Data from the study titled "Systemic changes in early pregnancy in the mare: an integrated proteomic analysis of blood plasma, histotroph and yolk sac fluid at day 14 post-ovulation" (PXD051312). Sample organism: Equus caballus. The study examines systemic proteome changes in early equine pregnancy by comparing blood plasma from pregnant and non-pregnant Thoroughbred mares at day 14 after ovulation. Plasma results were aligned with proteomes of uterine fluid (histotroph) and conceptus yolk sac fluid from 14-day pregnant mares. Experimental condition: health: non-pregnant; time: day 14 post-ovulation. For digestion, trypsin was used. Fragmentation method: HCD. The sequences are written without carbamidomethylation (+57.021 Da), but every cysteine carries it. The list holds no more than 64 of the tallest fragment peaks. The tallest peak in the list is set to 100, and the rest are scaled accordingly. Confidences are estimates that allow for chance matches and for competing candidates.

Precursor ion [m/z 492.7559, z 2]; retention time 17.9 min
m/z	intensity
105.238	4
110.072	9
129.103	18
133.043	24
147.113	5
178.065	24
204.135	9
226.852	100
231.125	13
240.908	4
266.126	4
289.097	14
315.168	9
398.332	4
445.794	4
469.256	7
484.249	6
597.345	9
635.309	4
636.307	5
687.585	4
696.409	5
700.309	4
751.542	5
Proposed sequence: CQVKHQGK, probability 0.99
Formula: C40H69N15O12S
Monoisotopic mass: 983.4971 Da
Matched intensity: 40%
Stretches of unproven order: C1-Q2, H5-Q6
What each peak is: 147.113 -> y1, 204.135 -> y2, 469.256 -> y4, 597.345 -> y5, 696.409 -> y6, 289.097 -> b2, 129.103 -> y1-H2O, 315.168 -> y3-NH3, 635.309 -> b5-H2O, 133.043 -> a1, 484.249 -> precursor-NH3++, 110.072 -> imm H